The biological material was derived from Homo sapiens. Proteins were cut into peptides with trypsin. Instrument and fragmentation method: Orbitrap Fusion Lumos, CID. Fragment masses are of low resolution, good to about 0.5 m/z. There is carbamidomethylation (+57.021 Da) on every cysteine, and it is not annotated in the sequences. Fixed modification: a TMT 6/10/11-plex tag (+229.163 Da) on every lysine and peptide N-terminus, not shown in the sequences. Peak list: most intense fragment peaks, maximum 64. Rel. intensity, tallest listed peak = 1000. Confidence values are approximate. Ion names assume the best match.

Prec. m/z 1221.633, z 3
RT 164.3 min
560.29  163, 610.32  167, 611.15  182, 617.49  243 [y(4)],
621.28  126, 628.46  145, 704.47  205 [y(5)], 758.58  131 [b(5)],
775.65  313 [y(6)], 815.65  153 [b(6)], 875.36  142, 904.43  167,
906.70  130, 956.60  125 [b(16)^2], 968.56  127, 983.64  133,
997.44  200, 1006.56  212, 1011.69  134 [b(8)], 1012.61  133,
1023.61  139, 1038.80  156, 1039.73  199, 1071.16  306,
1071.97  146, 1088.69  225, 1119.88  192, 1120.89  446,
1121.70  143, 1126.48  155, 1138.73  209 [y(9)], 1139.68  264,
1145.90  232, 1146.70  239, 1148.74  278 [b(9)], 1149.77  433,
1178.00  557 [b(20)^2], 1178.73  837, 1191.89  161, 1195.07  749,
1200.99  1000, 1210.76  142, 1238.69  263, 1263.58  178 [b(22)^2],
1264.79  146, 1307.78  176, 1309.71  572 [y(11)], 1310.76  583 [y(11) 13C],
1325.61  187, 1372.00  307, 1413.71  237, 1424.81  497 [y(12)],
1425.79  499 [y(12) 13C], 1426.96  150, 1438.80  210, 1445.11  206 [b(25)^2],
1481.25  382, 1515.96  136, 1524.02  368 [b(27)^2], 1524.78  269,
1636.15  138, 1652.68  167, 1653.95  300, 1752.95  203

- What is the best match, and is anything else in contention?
  LVSQTGPVHAPIFTM[+15.9949]SVEVDGNSFEASGPSK (0.99)

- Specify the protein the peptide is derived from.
  Interleukin enhancer-binding factor 3 (ILF3, Q12906), residues 420 to 450.

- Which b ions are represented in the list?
  b5, b6, b8, b9, b16, b20, b22, b25 and b27.